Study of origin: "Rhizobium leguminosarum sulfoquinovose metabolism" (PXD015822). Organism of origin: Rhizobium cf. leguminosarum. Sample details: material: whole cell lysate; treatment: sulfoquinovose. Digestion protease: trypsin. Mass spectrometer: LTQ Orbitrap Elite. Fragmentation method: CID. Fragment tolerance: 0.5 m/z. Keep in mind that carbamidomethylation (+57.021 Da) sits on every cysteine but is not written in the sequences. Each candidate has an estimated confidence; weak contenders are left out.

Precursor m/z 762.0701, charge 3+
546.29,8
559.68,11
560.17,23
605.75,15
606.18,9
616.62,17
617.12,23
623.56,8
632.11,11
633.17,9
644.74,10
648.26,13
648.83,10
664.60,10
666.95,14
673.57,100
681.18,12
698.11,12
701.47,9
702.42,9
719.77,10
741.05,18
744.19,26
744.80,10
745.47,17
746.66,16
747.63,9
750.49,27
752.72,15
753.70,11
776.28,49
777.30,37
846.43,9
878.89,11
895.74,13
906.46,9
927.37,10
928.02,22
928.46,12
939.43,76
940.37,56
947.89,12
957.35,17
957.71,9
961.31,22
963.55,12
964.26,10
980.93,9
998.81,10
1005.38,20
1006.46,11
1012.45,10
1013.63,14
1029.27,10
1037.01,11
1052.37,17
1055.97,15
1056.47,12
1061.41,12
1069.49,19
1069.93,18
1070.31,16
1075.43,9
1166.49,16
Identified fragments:
776.28: y6
939.43: y7
1052.37: y8
1166.49: y9
906.46: b9
1005.38: b10
559.68: b11++
673.57: b13++
940.37: y7 isotope
1006.46: b10 isotope
Proposed peptide: HGIEGIDLAVINLYPFEEVR (confidence 90%)
Mods: none
Theoretical neutral mass: 2283.1899 Da
Precursor mass error: -0.6 ppm
Bonds covered: 6 of 19
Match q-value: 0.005